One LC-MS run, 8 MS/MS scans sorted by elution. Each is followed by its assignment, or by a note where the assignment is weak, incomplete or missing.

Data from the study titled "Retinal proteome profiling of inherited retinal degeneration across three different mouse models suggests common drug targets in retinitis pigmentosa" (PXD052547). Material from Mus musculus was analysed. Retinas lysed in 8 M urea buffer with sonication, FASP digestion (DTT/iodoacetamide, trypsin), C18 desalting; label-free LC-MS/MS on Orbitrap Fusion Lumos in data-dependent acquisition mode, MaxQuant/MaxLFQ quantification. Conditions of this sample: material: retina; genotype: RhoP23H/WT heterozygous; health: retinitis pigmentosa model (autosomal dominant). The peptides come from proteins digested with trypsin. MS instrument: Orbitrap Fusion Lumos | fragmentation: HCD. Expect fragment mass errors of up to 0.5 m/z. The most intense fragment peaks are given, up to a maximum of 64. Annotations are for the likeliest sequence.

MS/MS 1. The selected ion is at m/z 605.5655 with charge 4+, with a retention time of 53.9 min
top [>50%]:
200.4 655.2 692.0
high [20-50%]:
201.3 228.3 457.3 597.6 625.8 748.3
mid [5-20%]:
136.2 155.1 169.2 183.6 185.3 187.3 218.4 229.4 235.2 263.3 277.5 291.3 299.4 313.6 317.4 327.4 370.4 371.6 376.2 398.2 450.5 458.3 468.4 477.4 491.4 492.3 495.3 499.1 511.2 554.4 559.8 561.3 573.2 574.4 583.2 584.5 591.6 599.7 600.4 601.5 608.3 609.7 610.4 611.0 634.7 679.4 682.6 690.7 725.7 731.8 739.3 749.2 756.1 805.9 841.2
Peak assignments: 136.2: imm Y; 200.4: a2 or y2-H2O; 218.4: y2; 228.3: b2; 299.4: y3-H2O; 317.4: y3; 457.3: b4; 458.3: b4+i; 554.4: b5; 610.4: y11²⁺; 625.8: b6; 655.2: y18³⁺; 692.0: y12²⁺
Proposed peptide: NIDNPAIADIYTEHAHQ[+0.9840]VVVAK
Confidence in the match: 85%
Runners-up: none of these, 15%
Observed mass: 2418.233 Da; Residues whose order the peaks leave open: N1-I2, D3-N4, I7-I10, T12-V19, A21-K22

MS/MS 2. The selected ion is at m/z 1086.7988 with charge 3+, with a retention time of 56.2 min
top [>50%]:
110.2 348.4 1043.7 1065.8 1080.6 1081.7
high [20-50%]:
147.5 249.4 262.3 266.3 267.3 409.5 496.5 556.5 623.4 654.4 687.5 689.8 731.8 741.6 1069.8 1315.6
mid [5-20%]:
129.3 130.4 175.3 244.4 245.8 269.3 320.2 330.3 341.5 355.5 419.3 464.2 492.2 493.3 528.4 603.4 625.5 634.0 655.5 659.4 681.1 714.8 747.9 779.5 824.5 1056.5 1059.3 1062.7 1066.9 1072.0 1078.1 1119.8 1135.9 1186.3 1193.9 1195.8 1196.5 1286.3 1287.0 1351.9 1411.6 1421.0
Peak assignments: 110.2: imm H; 129.3: y1-H2O; 147.5: y1; 249.4: b2; 262.3: y2; 320.2: a3; 330.3: b3-H2O; 348.4: b3; 409.5: y3; 419.3: b4; 496.5: y4; 556.5: b5; 625.5: b10²⁺; 654.4: y6; 687.5: b6; 689.8: b11²⁺; 741.6: y7; 1080.6: precursor-H2O³⁺; 1119.8: y20²⁺; 1186.3: b20-H2O²⁺; 1286.3: y22²⁺; 1315.6: y12; 1351.9: y23²⁺
Proposed peptide: M[+15.9949]TVAHMWFDNQIHEADTTEDQSGTSFDK isolated at M+1
Confidence in the match: 35%
Runners-up: M[+15.9949]TVAHMWFDN[+0.9840]QIHEADTTEDQSGTSFDK, 30%; M[+15.9949]TVAHMWFDNQ[+0.9840]IHEADTTEDQSGTSFDK, 20%
Observed mass: 3257.375 Da (M+1 peak)

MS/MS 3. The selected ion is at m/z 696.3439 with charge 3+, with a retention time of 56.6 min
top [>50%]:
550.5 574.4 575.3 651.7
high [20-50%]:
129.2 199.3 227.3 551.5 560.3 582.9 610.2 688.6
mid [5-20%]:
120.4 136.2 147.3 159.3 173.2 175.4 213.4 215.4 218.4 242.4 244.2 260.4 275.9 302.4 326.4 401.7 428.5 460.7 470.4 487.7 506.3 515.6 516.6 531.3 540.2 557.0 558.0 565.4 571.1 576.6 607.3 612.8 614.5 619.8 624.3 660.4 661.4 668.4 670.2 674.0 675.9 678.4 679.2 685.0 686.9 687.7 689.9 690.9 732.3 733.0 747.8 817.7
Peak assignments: 136.2: imm Y; 175.4: y1; 199.3: a2; 227.3: b2; 470.4: b4; 487.7: b8²⁺; 550.5: y4; 558.0: y9²⁺; 651.7: y5; 678.4: y11²⁺
Proposed peptide: LIKDDFLQQN[+0.9840]GYTPYDR
Confidence in the match: 45%
Runners-up: LIKDDFLQQNGYTPYDR isolated at M+1, 25%; LIKDDFLQ[+0.9840]QNGYTPYDR, 15%; LIKDDFLQQ[+0.9840]NGYTPYDR, 10%
Observed mass: 2086.010 Da

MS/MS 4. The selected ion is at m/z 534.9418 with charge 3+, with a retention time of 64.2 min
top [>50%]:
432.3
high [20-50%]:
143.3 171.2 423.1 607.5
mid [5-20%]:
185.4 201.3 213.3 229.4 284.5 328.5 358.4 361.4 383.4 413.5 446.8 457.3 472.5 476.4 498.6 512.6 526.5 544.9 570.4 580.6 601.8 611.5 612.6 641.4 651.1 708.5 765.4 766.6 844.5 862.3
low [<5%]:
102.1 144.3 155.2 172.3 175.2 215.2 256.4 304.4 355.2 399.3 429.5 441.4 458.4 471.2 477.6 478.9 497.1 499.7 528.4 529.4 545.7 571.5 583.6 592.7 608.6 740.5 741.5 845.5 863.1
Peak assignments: 143.3: a2; 171.2: b2; 175.2: y1; 284.5: b3; 361.4: y3; 423.1: y8-H2O²⁺; 476.4: y4; 498.6: b10²⁺; 607.5: y5; 608.6: y5+i; 611.5: b6; 708.5: y6; 740.5: b7; 765.4: y7; 844.5: y8-H2O
Proposed peptide: AVLVDLEPGTMDSVR isolated at M+1
Confidence in the match: 75%
Runners-up: none of these, 25%
Observed mass: 1601.804 Da (M+1 peak)

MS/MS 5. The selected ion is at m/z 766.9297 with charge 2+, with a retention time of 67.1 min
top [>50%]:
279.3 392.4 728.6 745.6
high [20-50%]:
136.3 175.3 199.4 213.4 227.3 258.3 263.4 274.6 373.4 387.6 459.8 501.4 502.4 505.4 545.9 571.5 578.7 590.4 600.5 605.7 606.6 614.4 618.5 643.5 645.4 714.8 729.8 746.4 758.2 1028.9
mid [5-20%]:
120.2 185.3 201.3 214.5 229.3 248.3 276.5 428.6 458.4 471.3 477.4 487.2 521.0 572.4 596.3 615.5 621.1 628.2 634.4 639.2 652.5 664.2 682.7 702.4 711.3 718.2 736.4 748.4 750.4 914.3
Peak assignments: 175.3: y1; 274.6: y2; 279.3: b2; 387.6: y3; 392.4: b3; 477.4: a4; 501.4: y4; 505.4: b4; 571.5: y9²⁺; 606.6: a5; 614.4: y5; 615.5: y5+i; 628.2: y10²⁺; 634.4: b5; 728.6: y6; 758.2: precursor-H2O²⁺; 1028.9: y8
Proposed peptide: YDLLEK[+43.0058]NINIVR
Confidence in the match: 90%
Observed mass: 1531.845 Da; Residues whose order the peaks leave open: Y1-D2

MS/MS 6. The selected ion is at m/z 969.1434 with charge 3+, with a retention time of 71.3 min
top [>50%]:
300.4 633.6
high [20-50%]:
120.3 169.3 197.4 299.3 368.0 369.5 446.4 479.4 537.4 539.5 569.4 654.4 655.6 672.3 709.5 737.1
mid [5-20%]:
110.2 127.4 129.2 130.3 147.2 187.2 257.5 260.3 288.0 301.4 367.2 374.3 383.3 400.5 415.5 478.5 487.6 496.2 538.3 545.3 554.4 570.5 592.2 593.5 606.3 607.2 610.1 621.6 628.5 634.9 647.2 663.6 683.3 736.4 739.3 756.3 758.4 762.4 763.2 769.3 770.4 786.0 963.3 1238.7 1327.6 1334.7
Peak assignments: 110.2: imm H; 120.3: imm F; 147.2: y1; 187.2: b2; 260.3: y2; 288.0: b3; 592.2: b6-H2O; 610.1: b6; 633.6: y5; 709.5: b7; 736.4: b14²⁺; 762.4: y6; 786.0: b15²⁺; 1334.7: y12
Proposed peptide: GETHQGVGLFPSNFVTADLTAEPEM[+15.9949]IK isolated at M+1
Confidence in the match: 85%
Runners-up: none of these, 15%
Observed mass: 2904.408 Da (M+1 peak); Residues whose order the peaks leave open: G1-E2, H4-G6, G8-F14, T16-A21, P23-M25

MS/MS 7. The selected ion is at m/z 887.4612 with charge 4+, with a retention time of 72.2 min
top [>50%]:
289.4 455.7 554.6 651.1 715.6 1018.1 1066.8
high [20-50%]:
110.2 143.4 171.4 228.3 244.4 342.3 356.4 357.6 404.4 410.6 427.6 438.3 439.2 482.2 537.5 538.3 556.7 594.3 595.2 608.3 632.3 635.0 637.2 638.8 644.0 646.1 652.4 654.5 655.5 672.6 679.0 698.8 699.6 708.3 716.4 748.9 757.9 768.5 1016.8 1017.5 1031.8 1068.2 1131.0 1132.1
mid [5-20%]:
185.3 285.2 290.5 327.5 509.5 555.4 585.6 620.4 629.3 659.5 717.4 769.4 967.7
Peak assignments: 110.2: imm H; 143.4: a2; 171.4: b2; 228.3: b3; 244.4: y2; 342.3: b4; 554.6: b6; 555.4: b6+i; 967.7: y17²⁺; 1017.5: y18²⁺; 1066.8: y19²⁺; 1131.0: y20²⁺
Proposed peptide: AVGNIVTGTDEQTQVVLNC[+57.0215]DALSHFPALLTHPK isolated at M+1
Confidence in the match: 80%
Runners-up: none of these, 20%
Observed mass: 3545.816 Da (M+1 peak)

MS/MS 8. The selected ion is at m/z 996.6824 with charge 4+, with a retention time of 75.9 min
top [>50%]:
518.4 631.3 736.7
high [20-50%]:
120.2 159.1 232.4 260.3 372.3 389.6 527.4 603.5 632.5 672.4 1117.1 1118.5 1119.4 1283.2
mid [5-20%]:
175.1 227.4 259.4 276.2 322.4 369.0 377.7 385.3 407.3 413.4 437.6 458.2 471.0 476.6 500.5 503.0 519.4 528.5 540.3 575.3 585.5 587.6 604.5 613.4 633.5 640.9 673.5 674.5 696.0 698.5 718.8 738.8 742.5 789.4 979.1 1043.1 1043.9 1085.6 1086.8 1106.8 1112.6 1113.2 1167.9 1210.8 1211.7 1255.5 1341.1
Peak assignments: 120.2: imm F; 159.1: imm W; 175.1: y1; 232.4: a2; 260.3: b2; 322.4: y2; 369.0: y6²⁺; 389.6: b3; 437.6: y7²⁺; 500.5: b4-H2O; 518.4: b4; 519.4: b4+i; 540.3: y4; 603.5: a5; 613.4: b5-H2O; 631.3: b5; 632.5: b5+i; 640.9: y10²⁺; 696.0: y18³⁺; 698.5: y11²⁺; 736.7: y6; 979.1: y17²⁺; 1043.1: y18²⁺ or y27³⁺; 1113.2: b19-H2O²⁺; 1118.5: y29³⁺; 1210.8: y21²⁺
Proposed peptide: C[+57.0215]VEELPEWNFDGSSTFQSEGSNSDMYLHPVAM[+15.9949]FR isolated at M+1
Confidence in the match: 50%
Runners-up: C[+57.0215]VEELPEWNFDGSSTFQ[+0.9840]SEGSNSDMYLHPVAM[+15.9949]FR, 20%; C[+57.0215]VEELPEWNFDGSSTFQSEGSN[+0.9840]SDMYLHPVAM[+15.9949]FR, 15%; none of these, 15%
Observed mass: 3982.700 Da (M+1 peak)